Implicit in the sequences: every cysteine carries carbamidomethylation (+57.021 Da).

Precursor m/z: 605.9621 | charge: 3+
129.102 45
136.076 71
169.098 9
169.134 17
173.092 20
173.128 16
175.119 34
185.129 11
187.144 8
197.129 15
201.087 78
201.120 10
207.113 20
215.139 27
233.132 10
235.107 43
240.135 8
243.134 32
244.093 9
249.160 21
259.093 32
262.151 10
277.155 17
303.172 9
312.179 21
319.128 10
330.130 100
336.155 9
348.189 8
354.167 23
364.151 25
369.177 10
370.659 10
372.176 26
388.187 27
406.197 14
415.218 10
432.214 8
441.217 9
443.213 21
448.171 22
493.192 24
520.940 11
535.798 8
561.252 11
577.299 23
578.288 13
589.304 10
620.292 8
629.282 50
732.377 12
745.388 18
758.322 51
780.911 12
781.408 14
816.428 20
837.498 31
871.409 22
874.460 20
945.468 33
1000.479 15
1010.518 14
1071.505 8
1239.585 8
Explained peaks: 175.119 y1 +R; 312.179 y2 +H; 441.217 y3 +E; 629.282 y5 +GM; 758.322 y6 +E; 871.409 y7 +I; 1071.505 y9 +AE; 1239.585 y11 +PA; 620.292 y11^2; 577.299 b5; 745.388 b7 +PA; 816.428 b8 +A; 945.468 b9 +E; 370.659 y6-18^2; 240.135 internal-PAA; 354.167 internal-EIE-18; 369.177 internal-PAAE; 372.176 internal-EIE; 443.213 internal-AEIE
Sequences that fit:
#1 KFSDVPAAEIEGMEHR	99%
Mods: none
Monoisotopic mass: 1814.8621 Da
Precursor error: +1.3 ppm
Intensity explained: 30%
Bonds covered: 9 of 15
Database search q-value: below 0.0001
Protein match: DSBA-like thioredoxin domain-containing protein (FRAAL3712, Q0RJF7)
Residues: 62-77
Protein's organism: Frankia alni
Neutral mass: 1814.864 Da

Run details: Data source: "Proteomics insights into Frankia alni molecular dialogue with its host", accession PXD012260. Material from Frankia alni ACN14a was analysed. Recorded for this sample: strain: ACN14a. Protease for the digest: trypsin. The data come from Q Exactive.